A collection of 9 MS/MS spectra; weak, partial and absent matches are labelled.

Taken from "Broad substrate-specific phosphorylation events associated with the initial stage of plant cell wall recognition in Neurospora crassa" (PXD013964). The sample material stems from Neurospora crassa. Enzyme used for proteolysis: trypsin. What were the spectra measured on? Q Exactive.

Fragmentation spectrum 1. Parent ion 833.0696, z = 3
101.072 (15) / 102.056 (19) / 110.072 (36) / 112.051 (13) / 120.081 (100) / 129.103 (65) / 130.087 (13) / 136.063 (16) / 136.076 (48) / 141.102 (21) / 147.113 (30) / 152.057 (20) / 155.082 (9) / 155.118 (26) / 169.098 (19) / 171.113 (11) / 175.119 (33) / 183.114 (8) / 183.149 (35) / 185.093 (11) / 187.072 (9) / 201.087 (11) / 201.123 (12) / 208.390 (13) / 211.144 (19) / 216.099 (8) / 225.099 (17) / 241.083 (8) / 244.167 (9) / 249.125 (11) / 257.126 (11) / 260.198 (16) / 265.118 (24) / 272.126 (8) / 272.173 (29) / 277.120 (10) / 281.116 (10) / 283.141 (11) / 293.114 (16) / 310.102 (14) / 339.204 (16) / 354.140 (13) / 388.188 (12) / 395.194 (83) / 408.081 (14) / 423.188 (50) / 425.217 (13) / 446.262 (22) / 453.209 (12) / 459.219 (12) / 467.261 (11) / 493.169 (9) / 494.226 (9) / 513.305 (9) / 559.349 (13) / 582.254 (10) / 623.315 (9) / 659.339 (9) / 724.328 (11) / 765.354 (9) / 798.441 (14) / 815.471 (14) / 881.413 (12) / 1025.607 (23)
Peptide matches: {"(-17.03)-QES(+79.97)IAEAVSHEVEPIQQIGELK": "90%"}
Molecular formula: C105H170N27O41P; Share of listed intensity explained: 36%; Precursor neutral mass: 2496.187 Da; Order not shown by the fragments: Q1-E2, I4-E13, P14-I15, G19-E20
Labelled peaks: 129.103 (y1-H2O), 423.188 (b4-H3PO4), 110.072 (H immonium), 147.113 (y1), 1025.607 (y9), 446.262 (y4), 102.056 (E immonium), 339.204 (int PIQ), 260.198 (y2), 101.072 (Q immonium), 310.102 (b3-H3PO4), 798.441 (y7-NH3), 408.081 (b3), 815.471 (y7), 354.140 (int SHE), 130.087 (y1-NH3), 559.349 (y5), 453.209 (int VSHE), 467.261 (int PIQQ), 494.226 (b5-H3PO4), 513.305 (y9^2+), 241.083 (b2), 272.126 (int AEA)

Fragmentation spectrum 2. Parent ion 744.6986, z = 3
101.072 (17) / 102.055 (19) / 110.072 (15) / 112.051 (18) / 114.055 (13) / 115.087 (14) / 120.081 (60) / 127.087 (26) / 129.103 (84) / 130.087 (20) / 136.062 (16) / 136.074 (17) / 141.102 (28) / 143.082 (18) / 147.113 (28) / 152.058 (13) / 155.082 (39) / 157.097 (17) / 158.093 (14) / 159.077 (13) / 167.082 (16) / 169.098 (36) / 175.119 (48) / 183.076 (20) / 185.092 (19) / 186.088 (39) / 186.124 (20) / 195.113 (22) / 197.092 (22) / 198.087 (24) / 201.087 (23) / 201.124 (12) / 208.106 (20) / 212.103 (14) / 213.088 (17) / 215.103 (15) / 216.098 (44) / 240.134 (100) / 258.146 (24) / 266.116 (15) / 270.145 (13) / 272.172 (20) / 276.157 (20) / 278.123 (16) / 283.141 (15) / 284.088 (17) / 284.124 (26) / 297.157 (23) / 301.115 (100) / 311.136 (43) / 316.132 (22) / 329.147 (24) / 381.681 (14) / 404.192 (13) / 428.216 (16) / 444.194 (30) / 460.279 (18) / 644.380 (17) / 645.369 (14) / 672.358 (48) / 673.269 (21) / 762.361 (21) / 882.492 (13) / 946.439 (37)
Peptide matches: {"(+42.01)-ATNVNAEALKES(+79.97)PIPDAIEK": "90%"}
Molecular formula: C93H155N24O37P; Share of listed intensity explained: 25%; Precursor neutral mass: 2231.074 Da; Order not shown by the fragments: N5-S12, P13-I14, P15-D16, A17-I18
Labelled peaks: 129.103 (y1-H2O), 672.358 (y6), 311.136 (b3-H2O), 147.113 (y1), 258.146 (y2-H2O), 329.147 (b3), 197.092 (b2-H2O), 276.157 (y2), 130.087 (y1-NH3), 102.055 (E immonium), 460.279 (y4), 428.216 (b4), 215.103 (b2), 114.055 (b1), 882.492 (y8)

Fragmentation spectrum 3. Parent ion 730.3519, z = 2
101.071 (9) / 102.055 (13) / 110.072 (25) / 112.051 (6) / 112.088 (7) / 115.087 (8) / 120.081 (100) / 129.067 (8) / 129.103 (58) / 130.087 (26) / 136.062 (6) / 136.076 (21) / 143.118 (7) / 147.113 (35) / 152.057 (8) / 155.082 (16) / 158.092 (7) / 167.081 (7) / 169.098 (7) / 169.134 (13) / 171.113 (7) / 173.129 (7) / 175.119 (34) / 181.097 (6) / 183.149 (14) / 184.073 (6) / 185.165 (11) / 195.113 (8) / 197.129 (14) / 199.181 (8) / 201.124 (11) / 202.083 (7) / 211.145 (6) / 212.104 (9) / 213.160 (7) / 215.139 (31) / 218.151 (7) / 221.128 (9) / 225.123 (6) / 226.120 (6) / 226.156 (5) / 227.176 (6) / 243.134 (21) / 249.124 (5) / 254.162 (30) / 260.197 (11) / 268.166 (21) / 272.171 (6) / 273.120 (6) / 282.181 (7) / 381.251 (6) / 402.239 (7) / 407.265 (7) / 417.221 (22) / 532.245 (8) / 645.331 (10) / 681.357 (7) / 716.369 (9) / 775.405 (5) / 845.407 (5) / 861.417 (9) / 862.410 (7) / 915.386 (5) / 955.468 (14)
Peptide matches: {"RPS(+79.97)NEFIEFLK": "90%"}
Molecular formula: C64H99N16O21P; Share of listed intensity explained: 37%; Precursor neutral mass: 1458.689 Da; Order not shown by the fragments: R1-P2, S3-E8
Labelled peaks: 120.081 (F immonium), 129.103 (y1-H2O), 147.113 (y1), 254.162 (b2), 130.087 (y1-NH3), 955.468 (b8-H3PO4), 102.055 (E immonium), 260.197 (y2), 681.357 (prec-H3PO4^2+), 112.088 (R-NH3 immonium), 407.265 (y3)

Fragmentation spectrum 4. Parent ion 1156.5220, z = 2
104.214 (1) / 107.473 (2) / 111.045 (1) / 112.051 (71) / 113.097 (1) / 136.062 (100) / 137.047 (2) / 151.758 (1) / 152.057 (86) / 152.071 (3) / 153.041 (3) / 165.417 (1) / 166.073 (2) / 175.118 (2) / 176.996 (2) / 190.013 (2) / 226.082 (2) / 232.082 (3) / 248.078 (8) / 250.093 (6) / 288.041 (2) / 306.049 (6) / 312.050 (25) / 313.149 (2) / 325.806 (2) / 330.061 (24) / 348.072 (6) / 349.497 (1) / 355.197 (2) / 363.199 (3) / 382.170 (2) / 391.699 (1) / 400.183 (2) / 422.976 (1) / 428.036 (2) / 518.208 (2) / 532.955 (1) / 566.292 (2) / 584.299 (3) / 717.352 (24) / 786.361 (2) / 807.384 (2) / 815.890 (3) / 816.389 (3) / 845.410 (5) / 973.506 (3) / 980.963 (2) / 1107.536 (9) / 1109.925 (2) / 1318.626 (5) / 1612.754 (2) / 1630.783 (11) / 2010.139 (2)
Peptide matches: {"ALS(+79.97)TTQPSQSEEKQPQETSR": "75%", "ALSTT(+79.97)QPSQSEEKQPQETSR": "10%", "ALST(+79.97)TQPSQSEEKQPQETSR": "5%"}
Precursor neutral mass: 2311.029 Da
Labelled peaks (first sequence): 717.352 (y6), 1107.536 (prec-H3PO4^2+), 845.410 (y7), 1318.626 (y11), 584.299 (b6-H3PO4), 816.389 (y14^2+ iso1), 973.506 (y8), 815.890 (y14^2+), 363.199 (y3), 1612.754 (y14-H2O), 175.118 (y1), 980.963 (y17^2+), 355.197 (b4-H3PO4)

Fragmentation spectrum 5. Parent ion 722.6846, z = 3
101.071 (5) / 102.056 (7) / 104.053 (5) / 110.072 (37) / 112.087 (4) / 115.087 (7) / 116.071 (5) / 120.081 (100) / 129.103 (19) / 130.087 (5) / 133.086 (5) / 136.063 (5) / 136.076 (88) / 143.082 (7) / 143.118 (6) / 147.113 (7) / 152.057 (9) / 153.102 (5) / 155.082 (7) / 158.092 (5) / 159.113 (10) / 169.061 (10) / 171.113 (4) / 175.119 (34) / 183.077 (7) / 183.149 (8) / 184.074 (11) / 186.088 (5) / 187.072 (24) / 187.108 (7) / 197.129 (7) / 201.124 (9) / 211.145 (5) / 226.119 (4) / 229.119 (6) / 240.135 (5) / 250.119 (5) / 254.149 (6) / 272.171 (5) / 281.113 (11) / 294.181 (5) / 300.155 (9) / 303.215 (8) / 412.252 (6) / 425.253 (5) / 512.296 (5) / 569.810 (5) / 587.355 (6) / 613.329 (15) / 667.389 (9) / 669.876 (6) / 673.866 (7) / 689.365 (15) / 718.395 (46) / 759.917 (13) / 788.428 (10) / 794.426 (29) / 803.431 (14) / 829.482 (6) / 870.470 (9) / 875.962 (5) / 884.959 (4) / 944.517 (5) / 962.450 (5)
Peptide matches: {"EGLYST(+79.97)PLSWERPQPGLR": "95%"}
Molecular formula: C94H145N26O31P; Share of listed intensity explained: 40%; Precursor neutral mass: 2165.032 Da; Order not shown by the fragments: E1-G2, Y4-T6, W10-E11, P13-L17
Labelled peaks: 136.076 (Y immonium), 718.395 (y12^2+), 175.119 (y1), 187.072 (b2), 613.329 (y10^2+), 803.431 (y14-H3PO4^2+), 759.917 (y13-H3PO4^2+), 169.061 (b2-H2O), 300.155 (b3), 667.389 (y6), 102.056 (a1), 412.252 (y7^2+), 669.876 (y11^2+), 101.071 (Q immonium), 569.810 (y9^2+), 158.092 (y1-NH3), 425.253 (y4-NH3), 112.087 (R-NH3 immonium), 884.959 (y15-H3PO4^2+)

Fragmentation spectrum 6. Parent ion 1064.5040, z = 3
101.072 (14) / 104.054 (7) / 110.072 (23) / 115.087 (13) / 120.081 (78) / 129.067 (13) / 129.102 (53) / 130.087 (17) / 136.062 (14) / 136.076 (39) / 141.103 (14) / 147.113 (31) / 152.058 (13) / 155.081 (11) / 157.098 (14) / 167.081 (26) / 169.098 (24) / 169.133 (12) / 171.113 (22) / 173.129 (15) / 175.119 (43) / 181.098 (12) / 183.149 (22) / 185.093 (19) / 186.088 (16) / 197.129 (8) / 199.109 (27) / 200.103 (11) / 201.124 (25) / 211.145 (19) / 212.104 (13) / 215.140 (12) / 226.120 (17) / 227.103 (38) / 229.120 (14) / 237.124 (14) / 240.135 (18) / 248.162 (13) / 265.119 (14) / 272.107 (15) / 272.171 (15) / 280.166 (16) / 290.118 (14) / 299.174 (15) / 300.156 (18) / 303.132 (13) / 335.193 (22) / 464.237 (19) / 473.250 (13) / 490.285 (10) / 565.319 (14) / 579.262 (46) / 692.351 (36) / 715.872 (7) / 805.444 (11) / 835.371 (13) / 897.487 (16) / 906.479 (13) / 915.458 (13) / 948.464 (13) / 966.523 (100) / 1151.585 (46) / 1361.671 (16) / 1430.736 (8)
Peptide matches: {"GMTYTIDALLGQNSPTPS(+79.97)ISGTTLLDESTK": "50%", "GMTYTIDALLGQNS(+79.97)PTPSISGTTLLDESTK": "15%", "GMTYTIDALLGQNSPT(+79.97)PSISGTTLLDESTK": "10%", "GMTYT(+79.97)IDALLGQNSPTPSISGTTLLDESTK": "10%"}
Precursor neutral mass: 3190.490 Da
Labelled peaks (first sequence): 129.102 (y1-H2O), 1151.585 (y11), 579.262 (y5), 136.076 (Y immonium), 692.351 (y6), 147.113 (y1), 335.193 (y3), 464.237 (y4), 300.156 (int IDA), 130.087 (y1-NH3), 1361.671 (y26-NH3^2+), 272.107 (b3-H2O), 299.174 (int LGQ), 290.118 (b3), 101.072 (Q immonium), 915.458 (y18-H3PO4^2+), 948.464 (b9-H2O), 906.479 (y8), 835.371 (b8-H2O), 248.162 (y2), 805.444 (y7), 1430.736 (y14-H3PO4), 104.054 (M immonium), 715.872 (y14-H3PO4^2+)

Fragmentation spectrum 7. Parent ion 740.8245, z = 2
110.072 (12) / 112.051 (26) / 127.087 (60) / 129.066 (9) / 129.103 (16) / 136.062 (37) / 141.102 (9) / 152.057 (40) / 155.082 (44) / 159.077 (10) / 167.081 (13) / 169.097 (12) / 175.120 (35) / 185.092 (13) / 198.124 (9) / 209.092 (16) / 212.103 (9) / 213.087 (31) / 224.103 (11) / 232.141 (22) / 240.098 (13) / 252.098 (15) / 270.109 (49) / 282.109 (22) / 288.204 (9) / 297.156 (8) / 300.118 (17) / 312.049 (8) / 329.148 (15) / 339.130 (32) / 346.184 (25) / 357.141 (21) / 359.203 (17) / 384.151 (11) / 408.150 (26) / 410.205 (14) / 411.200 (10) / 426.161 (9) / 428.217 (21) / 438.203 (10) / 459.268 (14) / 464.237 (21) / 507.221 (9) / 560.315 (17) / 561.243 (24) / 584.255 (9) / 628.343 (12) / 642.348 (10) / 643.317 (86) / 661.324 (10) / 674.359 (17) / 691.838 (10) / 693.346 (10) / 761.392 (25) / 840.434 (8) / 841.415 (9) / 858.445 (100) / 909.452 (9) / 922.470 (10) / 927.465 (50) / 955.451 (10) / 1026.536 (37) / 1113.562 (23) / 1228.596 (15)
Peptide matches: {"GPDSVS(+79.97)PSNTLNGR": "99%"}
Molecular formula: C56H94N19O26P; Share of listed intensity explained: 58%; Precursor neutral mass: 1479.634 Da; Order not shown by the fragments: G1-P2, V5-S6
Labelled peaks: 858.445 (y8), 127.087 (a2), 927.465 (y9-H3PO4), 270.109 (b3), 155.082 (b2), 1026.536 (y10-H3PO4), 175.120 (y1), 339.130 (b4-H2O), 213.087 (int PD), 346.184 (y3), 761.392 (y7), 1113.562 (y11-H3PO4), 232.141 (y2), 282.109 (int PDS-H2O), 464.237 (y9-H3PO4^2+), 357.141 (b4), 674.359 (y6), 300.118 (int PDS), 560.315 (y5), 252.098 (b3-H2O), 329.148 (a4), 1228.596 (y12-H3PO4), 459.268 (y4), 185.092 (int PS), 167.081 (int PS-H2O), 691.838 (prec-H3PO4^2+), 438.203 (b5-H2O), 841.415 (y8-NH3), 840.434 (y8-H2O)

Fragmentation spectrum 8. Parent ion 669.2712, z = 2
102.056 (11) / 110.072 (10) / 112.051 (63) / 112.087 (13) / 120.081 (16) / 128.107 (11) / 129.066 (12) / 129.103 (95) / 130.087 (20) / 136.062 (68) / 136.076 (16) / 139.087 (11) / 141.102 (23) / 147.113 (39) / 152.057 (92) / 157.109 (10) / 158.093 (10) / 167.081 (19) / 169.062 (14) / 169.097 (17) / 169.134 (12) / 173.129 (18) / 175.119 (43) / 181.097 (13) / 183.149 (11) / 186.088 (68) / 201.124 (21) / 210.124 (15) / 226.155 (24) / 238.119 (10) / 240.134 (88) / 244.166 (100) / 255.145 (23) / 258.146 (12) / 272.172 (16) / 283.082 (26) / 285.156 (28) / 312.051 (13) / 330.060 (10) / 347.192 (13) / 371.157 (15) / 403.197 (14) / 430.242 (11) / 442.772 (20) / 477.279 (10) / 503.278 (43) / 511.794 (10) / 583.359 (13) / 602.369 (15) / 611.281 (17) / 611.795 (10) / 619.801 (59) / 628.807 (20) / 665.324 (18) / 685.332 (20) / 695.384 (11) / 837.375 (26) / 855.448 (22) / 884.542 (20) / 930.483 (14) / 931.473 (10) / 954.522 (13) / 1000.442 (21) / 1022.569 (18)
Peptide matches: {"(+42.01)-S(+79.97)KYGDGNFAEK": "99%"}
Molecular formula: C55H81N14O23P; Share of listed intensity explained: 25%; Precursor neutral mass: 1336.528 Da; Order not shown by the fragments: S1-K2, G4-D5, G6-F8, A9-E10
Labelled peaks: 129.103 (y1-H2O), 240.134 (b2-H3PO4), 147.113 (y1), 837.375 (y8), 1000.442 (y9), 130.087 (y1-NH3), 665.324 (y6), 120.081 (F immonium), 136.076 (Y immonium), 403.197 (b3-H3PO4), 347.192 (y3), 258.146 (y2-H2O), 102.056 (E immonium)

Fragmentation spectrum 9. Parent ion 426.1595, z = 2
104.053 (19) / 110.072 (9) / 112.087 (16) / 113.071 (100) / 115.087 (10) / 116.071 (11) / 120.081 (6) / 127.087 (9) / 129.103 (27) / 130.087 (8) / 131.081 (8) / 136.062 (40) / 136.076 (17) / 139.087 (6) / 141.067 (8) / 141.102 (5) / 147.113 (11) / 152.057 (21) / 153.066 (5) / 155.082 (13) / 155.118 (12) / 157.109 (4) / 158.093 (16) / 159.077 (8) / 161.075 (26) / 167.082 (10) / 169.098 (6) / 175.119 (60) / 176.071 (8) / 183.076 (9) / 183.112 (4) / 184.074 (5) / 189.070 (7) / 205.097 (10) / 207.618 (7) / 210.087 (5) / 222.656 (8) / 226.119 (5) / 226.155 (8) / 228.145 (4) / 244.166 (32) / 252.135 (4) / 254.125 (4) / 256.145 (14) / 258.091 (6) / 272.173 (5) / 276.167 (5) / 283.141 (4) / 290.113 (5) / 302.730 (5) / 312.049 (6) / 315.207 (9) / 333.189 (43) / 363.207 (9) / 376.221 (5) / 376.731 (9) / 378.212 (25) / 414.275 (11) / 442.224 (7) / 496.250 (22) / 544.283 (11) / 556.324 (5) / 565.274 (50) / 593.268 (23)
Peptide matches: {"GMS(+79.97)YGTR": "99%"}
Molecular formula: C31H51N10O14PS; Share of listed intensity explained: 33%; Precursor neutral mass: 850.304 Da; Order not shown by the fragments: G1-M2
Labelled peaks: 175.119 (y1), 565.274 (y5-H3PO4), 333.189 (y3), 161.075 (a2), 496.250 (y4), 104.053 (M immonium), 136.076 (Y immonium), 158.093 (y1-NH3), 112.087 (R-NH3 immonium), 189.070 (b2), 258.091 (b3-H3PO4), 276.167 (y2), 283.141 (y5-H3PO4^2+), 157.109 (y1-H2O)